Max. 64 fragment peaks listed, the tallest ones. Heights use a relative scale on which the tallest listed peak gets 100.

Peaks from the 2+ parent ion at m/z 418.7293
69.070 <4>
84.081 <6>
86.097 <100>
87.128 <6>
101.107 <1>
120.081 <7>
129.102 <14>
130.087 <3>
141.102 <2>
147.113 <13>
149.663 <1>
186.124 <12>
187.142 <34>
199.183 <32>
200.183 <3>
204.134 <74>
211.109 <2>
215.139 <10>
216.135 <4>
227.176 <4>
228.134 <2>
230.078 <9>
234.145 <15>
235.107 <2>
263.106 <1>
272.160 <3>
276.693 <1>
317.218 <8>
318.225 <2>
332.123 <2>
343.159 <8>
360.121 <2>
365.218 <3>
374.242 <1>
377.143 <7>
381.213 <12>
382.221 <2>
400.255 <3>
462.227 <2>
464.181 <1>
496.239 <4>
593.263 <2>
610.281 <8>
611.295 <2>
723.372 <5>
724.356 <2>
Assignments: 147.11: y1, 234.15: y2, 381.21: y3, 496.24: y4, 610.28: y5, 723.37: y6, 227.18: b2, 129.10: y1-H2O, 130.09: y1-NH3, 216.14: y2-H2O, 593.26: y5-NH3, 199.18: a2, 228.13: int. LN, 230.08: int. ND, 235.11: int. FS, 343.16: int. LND, 377.14: int. NDF, 464.18: int. NDFS, 84.08: imm K-NH3, 86.10: imm L/I, 101.11: imm K, 120.08: imm F
Putative IDs:
- ILNDFSK (confident, 99%)
Modified residues: none; Elemental formula: C38H61N9O12; Calculated monoisotopic mass: 835.4440 Da; Precursor error: +0.1 ppm; Share of listed intensity explained: 59%; Bond coverage: 6 of 6; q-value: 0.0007; Source protein: Large ribosomal subunit protein uL10 (rplJ, P66050); Protein positions: 96-102; Neutral mass: 835.444 Da; Order not shown by the fragments: none

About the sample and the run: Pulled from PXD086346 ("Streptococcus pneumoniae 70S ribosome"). The sample analysed here came from Streptococcus pneumoniae TIGR4. Conditions of this sample: strain: TIGR4; material: purified 70S ribosome; extract: in-gel trypsin digest, three gel slices. Peptides were produced with trypsin as the protease. The instrument in this experiment was Q Exactive HF.